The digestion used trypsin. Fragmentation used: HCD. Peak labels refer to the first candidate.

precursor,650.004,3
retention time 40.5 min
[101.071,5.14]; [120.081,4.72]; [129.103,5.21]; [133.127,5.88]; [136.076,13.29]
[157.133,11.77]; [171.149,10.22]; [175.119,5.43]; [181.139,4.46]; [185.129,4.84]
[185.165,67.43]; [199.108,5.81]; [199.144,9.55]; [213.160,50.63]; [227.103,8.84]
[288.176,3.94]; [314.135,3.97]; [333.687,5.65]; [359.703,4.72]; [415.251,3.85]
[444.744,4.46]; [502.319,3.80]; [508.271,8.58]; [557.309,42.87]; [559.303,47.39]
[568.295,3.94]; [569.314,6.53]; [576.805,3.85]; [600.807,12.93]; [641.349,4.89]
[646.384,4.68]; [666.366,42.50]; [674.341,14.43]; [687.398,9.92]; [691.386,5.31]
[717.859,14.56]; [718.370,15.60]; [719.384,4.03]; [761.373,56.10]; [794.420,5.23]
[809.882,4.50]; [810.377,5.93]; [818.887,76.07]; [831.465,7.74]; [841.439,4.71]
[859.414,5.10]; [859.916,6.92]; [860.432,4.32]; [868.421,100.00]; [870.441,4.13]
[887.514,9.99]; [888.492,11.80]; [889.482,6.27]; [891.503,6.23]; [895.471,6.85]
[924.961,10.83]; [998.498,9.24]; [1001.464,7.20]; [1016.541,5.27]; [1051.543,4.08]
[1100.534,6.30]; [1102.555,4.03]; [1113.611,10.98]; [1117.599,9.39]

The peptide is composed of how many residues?
The peptide is 18 residues long.

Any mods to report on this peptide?
No, nothing to report.

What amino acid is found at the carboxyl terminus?
Arginine, i.e. R.

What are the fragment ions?
175.119: y1, 508.271: y9^2, 600.807: y11^2, 674.341: y12^2, 717.859: y13^2, 761.373: y14^2, 818.887: y15^2, 868.421: y16^2, 924.961: y17^2, 213.160: b2, 998.498: y9-NH3, 809.882: y15-H2O^2, 810.377: y15-NH3^2, 859.414: y16-H2O^2, 859.916: y16-NH3^2, 185.165: a2, 199.108: internal-PT, 101.071: imm(Q), 120.081: imm(F)

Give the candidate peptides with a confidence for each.
VLVDSSFGQPTTQGEARR [confident, 99%]

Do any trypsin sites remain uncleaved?
1, C-terminal to R17.